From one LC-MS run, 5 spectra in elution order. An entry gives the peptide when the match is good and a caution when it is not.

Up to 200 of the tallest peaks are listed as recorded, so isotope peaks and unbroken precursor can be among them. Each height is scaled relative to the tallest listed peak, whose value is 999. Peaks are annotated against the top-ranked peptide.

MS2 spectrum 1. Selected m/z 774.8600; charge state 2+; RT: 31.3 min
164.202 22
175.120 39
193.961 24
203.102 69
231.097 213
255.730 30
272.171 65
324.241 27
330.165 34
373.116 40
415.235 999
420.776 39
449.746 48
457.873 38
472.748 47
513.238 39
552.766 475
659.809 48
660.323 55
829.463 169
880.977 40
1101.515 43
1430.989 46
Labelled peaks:
175.120,y1
203.102,a2
231.097,b2
272.171,y2
330.165,b3
415.235,y7^2+
472.748,y8^2+
552.766,y9^2+
659.809,y11^2+
829.463,y7
Best candidate: TEVDC[Carbamidomethyl]N[Deamidated]SNSLRPR
Confidence: 99%
PTMs: carbamidomethylation on C5 and deamidation on N6; Monoisotopic mass: 1547.6998 Da; Order not shown by the fragments: T1-E2, S7-R11

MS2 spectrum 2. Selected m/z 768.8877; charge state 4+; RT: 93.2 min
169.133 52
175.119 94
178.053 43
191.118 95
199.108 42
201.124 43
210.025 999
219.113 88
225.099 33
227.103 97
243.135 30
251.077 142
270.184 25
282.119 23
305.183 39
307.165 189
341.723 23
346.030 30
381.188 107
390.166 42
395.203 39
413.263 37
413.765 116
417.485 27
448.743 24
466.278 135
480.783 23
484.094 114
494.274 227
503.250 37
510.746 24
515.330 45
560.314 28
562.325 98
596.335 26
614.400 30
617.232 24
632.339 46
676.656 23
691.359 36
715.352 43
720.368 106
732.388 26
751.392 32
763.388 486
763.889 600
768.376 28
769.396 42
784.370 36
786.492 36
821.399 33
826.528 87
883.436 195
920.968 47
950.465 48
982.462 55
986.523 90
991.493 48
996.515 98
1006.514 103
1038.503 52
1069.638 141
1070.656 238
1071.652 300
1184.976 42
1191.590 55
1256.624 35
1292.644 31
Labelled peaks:
201.124,y2-NH3
305.183,y3
381.188,b4
466.278,a5
494.274,b5
562.325,y6
691.359,y7
715.352,y13^2+
720.368,b7
883.436,b8
991.493,y9
996.515,b9
1006.514,y19-CH4SO^2+
1038.503,y19^2+
1191.590,y11
1292.644,y12
Best candidate: VGSHIPEYLLSGLEM[Oxidation]HTSLYHESGLSAK via the M+1 peak
Confidence: 90%
PTMs: oxidation on M15; Monoisotopic mass: 3070.5070 Da; Order not shown by the fragments: V1-H4, P6-E7, L10-M15, S18-L19, Y20-H21, S23-L25, S26-K28

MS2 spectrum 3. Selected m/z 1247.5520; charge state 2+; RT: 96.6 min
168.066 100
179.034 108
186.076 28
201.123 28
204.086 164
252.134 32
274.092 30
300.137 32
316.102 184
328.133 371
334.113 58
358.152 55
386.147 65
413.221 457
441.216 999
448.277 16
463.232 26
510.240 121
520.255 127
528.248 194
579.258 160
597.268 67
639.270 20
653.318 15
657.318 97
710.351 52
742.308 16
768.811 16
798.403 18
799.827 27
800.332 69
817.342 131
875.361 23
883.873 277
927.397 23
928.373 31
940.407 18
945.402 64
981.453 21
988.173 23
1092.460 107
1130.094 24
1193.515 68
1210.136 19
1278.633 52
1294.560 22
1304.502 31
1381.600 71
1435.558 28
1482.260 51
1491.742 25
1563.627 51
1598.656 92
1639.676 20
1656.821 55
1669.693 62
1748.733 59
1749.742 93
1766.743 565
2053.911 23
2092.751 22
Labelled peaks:
201.123,int(IS)
300.137,a3
328.133,b3
386.147,int(PAGC[Carbamidomethyl])
413.221,a4
441.216,b4
463.232,y4
510.240,b5-H2O
520.255,y5
528.248,b5
597.268,b6-H2O
639.270,y11-NH3^2+
657.318,y6
710.351,b7-H2O
799.827,y14^2+
817.342,y7
875.361,y16-NH3^2+
883.873,y16^2+
928.373,y8-NH3
940.407,y17^2+
945.402,y8
1092.460,y9
1193.515,y10
1294.560,y11
1381.600,y12
1598.656,y14
1669.693,y15
1748.733,y16-H2O
1749.742,y16-H2O iso1
1766.743,y16
2053.911,y19
Best candidate: C[Pyro-carbamidomethyl]ALISSIPAGC[Carbamidomethyl]STTFQC[Carbamidomethyl]HGMQGK
Confidence: 70%

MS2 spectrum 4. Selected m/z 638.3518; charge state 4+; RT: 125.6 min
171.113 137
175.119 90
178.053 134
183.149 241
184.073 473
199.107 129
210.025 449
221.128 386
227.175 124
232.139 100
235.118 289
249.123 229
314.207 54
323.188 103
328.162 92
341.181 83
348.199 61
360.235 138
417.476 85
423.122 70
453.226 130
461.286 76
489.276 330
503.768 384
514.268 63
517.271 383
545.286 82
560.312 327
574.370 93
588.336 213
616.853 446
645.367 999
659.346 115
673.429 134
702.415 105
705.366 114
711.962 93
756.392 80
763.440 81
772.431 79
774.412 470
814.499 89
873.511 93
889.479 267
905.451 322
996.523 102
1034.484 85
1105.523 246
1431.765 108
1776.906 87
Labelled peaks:
171.113,int(VA)
183.149,a2
199.107,int(PT)
221.128,int(TF-CO)
227.175,int(LL)
235.118,int(PH)
249.123,int(TF)
323.188,y6^2+
348.199,int(PHL)
360.235,y3
453.226,y8^2+
461.286,int(PHLL)
489.276,y4
503.768,b9^2+
560.312,b10^2+
574.370,int(PHLLL)
588.336,y5
616.853,b11^2+
645.367,y6
659.346,y12^2+
756.392,y7-H2O
772.431,b7
774.412,y7
889.479,y16^2+
905.451,y8
996.523,y18^2+
1034.484,y9
1105.523,y10
Best candidate: LPTFVDVPHLLLVAEMEGVEGRK via the M+1 peak
Confidence: 99%
PTMs: none; Monoisotopic mass: 2548.3723 Da; From protein: Complement C4 (LOC106573398, A0ABM3EVL7); Order not shown by the fragments: L1-V5, D6-V7, P8-H9, L12-V13, G21-K23

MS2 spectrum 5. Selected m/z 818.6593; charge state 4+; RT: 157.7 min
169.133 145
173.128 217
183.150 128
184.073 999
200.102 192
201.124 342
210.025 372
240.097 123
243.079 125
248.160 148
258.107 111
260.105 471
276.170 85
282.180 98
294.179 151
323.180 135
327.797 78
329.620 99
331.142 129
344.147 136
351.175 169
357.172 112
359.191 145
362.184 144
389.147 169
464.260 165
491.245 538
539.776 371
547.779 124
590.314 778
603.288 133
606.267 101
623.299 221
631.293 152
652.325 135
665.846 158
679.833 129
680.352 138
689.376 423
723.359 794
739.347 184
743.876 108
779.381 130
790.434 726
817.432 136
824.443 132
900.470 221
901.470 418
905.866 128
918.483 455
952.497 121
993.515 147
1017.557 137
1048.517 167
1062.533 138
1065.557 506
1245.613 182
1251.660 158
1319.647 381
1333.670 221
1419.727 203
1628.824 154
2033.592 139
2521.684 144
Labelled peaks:
276.170,y2-H2O
294.179,y2
323.180,a4
351.175,b4
362.184,b8^2+
464.260,b5
539.776,b12^2+
652.325,b7
665.846,b15-NH3^2+
723.359,b8
1333.670,y13
Best candidate: HGGVIMGAIGNAVGLM[Oxidation]DDLVGGMSALSDLHAFK via the M+2 peak
Confidence: 50%
Also possible: HGGVIMGAIGNAVGLMDDLVGGM[Oxidation]SALSDLHAFK via the M+2 peak 5%

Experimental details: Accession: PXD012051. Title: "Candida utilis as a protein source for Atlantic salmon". Material from Salmo salar was analysed. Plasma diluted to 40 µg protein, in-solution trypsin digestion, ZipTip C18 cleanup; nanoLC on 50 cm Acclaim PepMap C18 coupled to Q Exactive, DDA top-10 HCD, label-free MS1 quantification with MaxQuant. Sample details: material: blood plasma. Digestion enzyme: trypsin. Data were collected on Q Exactive.